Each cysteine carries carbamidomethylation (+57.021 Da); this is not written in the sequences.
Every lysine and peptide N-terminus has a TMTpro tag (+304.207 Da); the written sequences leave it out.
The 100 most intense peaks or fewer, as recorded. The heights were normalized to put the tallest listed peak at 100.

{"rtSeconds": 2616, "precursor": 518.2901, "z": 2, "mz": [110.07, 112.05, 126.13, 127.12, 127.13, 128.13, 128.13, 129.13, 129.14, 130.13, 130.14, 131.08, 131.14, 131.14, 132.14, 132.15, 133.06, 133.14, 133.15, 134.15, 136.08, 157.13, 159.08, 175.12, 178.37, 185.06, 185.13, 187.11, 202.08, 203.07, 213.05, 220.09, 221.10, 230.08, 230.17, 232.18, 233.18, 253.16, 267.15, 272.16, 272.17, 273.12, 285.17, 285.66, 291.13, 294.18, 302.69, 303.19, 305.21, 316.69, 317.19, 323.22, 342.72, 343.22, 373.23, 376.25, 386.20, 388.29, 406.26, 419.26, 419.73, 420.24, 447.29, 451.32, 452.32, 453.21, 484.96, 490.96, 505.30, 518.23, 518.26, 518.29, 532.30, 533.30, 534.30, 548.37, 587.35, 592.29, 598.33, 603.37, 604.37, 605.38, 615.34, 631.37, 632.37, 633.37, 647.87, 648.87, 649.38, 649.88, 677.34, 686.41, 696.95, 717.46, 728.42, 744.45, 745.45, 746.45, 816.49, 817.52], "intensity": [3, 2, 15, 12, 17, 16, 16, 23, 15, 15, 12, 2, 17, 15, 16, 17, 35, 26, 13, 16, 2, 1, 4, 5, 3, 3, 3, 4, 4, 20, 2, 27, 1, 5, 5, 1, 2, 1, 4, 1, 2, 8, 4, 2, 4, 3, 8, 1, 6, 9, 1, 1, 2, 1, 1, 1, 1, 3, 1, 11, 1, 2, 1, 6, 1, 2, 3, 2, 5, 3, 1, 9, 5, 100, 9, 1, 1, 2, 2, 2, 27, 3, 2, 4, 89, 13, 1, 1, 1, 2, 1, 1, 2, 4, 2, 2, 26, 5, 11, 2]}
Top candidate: NNVIASN (very likely)
Mods: only the fixed ones
Chemical formula: C37[13C]7H75N11[15N]2O15
Bonds covered: 5 of 6
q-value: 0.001
From protein: Chymotrypsin-like elastase family member 1 (Cela1, Q91X79)
Protein positions: 260-266
Species: Mus musculus
Precursor neutral mass: 1034.566 Da
Residues the ladder does not order: S6-N7
Peak labels: y(2) 220.09; y(3) 291.13; b(1) 419.26; b(2) 533.30; b(3) 632.37; b(4) 745.45; b(5) 816.49; y(2)-H2O 202.08; y(2)-NH3 203.07; y(3)-H2O 273.12; y(4)-H2O 386.20; b(3)-NH3 615.34; b(4)-NH3 728.42; a(2) 505.30; a(3) 604.37; a(4) 717.46; prec++ 518.29; internal-AS-CO 131.08; internal-IA-CO 157.13; internal-AS 159.08; internal-IA 185.13; internal-IAS 272.16; whole tag 305.21; reporter ion 126.13; reporter ion 127.12; reporter ion 127.13; reporter ion 128.13; reporter ion 128.13; reporter ion 129.13; reporter ion 129.14; reporter ion 130.13; reporter ion 130.14; reporter ion 131.14; reporter ion 131.14; reporter ion 132.14; reporter ion 132.15; reporter ion 133.14; reporter ion 133.15; reporter ion 134.15; y(2) isotope 221.10; b(2) isotope 534.30; a(3) isotope 605.38; b(3) isotope 633.37; b(4) isotope 746.45

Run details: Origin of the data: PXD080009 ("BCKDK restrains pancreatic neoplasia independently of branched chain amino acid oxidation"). The sample is from Mus musculus. Sample conditions: material: pancreas tissue; extract: phosphopeptide enrichment (Fe-NTA). The protein sample was treated with trypsin for digestion. Precursors were fragmented using HCD; instrument: Orbitrap Fusion Lumos.